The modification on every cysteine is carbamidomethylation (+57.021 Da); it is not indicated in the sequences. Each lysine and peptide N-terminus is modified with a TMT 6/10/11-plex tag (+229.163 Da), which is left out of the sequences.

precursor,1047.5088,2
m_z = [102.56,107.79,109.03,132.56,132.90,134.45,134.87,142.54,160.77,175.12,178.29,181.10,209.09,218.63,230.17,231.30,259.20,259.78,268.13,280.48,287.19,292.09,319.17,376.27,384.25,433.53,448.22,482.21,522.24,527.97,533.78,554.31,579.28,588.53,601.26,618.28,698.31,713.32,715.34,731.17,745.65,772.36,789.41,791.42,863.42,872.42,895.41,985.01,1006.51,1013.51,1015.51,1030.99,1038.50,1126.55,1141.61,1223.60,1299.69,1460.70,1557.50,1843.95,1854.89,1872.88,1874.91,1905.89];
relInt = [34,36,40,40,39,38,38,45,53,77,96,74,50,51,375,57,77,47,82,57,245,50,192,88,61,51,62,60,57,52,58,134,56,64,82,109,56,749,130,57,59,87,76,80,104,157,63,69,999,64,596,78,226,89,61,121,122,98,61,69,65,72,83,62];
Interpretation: GPP(ox)GP(ox)M(ox)GPP(ox)GLAGPP(ox)GESGR
Confidence in the match: 0.70
Also possible: anything else (prob. 0.30)
Neutral mass: 2093.003 Da
Interpreted peaks:
m/z 175.12: y1
m/z 319.17: y3
m/z 448.22: y4
m/z 618.28: y6
m/z 715.34: y7
m/z 772.36: y8
m/z 1013.51: y11
m/z 1126.55: y12
m/z 1223.60: y13
m/z 287.19: b1
m/z 384.25: b2
m/z 554.31: b4
m/z 601.26: y6-NH3
m/z 698.31: y7-NH3
m/z 895.41: y19-H2O^2
m/z 259.20: a1
m/z 1015.51: p-CH4SO^2
m/z 1038.50: p-H2O^2
m/z 268.13: int. PP(ox)G
m/z 230.17: tag ion

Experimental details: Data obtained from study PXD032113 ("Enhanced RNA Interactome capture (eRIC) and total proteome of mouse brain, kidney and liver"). Sample organism: Mus musculus. Sample conditions: strain: C57BL/6J; genotype: wild type. The digesting enzyme was trypsin. Which instrument? Orbitrap Fusion Lumos.